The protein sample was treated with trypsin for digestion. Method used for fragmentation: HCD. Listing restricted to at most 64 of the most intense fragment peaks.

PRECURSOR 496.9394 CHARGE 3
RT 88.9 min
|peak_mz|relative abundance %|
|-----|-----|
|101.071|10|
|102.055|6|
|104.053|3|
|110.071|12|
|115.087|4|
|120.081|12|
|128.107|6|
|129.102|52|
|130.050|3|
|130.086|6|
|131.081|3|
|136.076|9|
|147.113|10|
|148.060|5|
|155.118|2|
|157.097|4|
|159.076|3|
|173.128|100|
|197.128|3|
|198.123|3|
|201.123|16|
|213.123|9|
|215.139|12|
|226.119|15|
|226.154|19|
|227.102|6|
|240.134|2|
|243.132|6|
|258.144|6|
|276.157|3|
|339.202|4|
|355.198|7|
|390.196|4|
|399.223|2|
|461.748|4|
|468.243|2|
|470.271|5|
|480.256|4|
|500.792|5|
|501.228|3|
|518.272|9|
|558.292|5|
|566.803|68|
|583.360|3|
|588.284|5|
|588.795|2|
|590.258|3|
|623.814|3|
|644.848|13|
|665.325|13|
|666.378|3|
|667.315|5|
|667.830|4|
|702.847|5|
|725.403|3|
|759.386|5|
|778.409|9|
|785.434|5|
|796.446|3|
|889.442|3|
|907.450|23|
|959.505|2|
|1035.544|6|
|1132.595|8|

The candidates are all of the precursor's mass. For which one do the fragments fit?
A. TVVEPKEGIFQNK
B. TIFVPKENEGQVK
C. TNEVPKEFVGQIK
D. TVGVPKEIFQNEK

Candidate D. Series b and y, matched ions: 4 for A, 3 for B, 1 for C and 13 for D.

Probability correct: 99%
Assignments: 101.071: immonium Q; 102.055: immonium E; 120.081: immonium F; 129.102: y1-H2O+; 130.086: y1-NH3+; 147.113: y1+; 157.097: internal-VG; 173.128: a2+; 197.128: internal-VP; 201.123: b2+; 215.139: internal-EI-CO; 226.154: internal-PK; 240.134: b3-H2O+; 243.132: internal-EI; 258.144: b3+; 276.157: y2+; 339.202: b4-H2O+; 355.198: internal-PKE; 390.196: y3+; 501.228: y4-NH3+; 518.272: y8++; 558.292: y9-NH3++; 566.803: y9++; 644.848: y11++; 665.325: y5+; 778.409: y6+; 889.442: y7-H2O+; 907.450: y7+; 1035.544: y8+; 1132.595: y9+